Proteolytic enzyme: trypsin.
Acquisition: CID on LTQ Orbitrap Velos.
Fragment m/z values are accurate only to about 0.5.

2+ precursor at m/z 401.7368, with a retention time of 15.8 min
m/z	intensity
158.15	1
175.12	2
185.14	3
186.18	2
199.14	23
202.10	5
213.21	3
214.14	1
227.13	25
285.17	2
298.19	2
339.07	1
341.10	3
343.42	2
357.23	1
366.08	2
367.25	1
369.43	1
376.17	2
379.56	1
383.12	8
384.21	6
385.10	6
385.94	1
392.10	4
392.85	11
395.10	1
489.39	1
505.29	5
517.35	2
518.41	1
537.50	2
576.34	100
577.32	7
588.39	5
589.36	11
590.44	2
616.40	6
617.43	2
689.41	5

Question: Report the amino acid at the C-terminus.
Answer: K, that is, lysine.

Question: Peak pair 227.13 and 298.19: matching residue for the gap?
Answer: Here the gap is 71.06, a match for alanine (A) with its residue mass of 71.04.

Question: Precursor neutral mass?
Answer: 801.459 Da, which is the difference m/z − 1.00728 multiplied by 2.

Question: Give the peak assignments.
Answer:
mz,ion
376.17,y4
505.29,y5
576.34,y6
689.41,y7
227.13,b2
298.19,b3
199.14,a2
392.85,precursor-H2O²⁺
577.32,y6+i

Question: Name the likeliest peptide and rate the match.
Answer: LLAEASAK
Probability: 0.95

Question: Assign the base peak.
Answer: The ion observed at m/z 576.34 is y6. It represents the last 6 residues (AEASAK), charge 1+.

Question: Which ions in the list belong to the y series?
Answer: y4, y5, y6 and y7.

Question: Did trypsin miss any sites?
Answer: No site was missed.